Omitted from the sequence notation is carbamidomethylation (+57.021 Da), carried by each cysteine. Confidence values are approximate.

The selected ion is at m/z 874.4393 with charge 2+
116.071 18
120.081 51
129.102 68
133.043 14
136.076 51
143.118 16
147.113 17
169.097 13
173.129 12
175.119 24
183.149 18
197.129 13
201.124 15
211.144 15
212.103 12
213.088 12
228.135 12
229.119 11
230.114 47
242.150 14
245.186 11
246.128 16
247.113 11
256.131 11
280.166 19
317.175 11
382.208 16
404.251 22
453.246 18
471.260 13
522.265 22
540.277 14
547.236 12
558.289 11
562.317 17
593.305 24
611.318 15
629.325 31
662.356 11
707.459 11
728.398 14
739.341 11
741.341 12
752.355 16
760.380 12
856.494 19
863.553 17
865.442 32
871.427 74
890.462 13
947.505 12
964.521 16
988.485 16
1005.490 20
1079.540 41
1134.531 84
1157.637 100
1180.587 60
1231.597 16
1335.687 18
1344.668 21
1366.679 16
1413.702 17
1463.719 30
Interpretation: GINPWTDVLTEAEFR [very high, 99%]
Backbone bonds with an ion: 9 of 14
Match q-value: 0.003
Residues whose order the peaks leave open: G1-N3, T10-E11, A12-F14
Peak annotations: 1180.59: y10, 120.08: F immonium, 1079.54: y9, 865.44: y7, 1463.72: y12, 175.12: y1, 522.27: y4, 382.21: b4, 143.12: a2, 1366.68: y11, 964.52: y8, 752.36: y6, 540.28: y9(2+)

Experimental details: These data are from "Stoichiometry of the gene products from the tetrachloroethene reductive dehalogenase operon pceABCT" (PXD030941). Proteolytic enzyme: trypsin. The mass spectrometer used for acquisition was Orbitrap Exploris 480.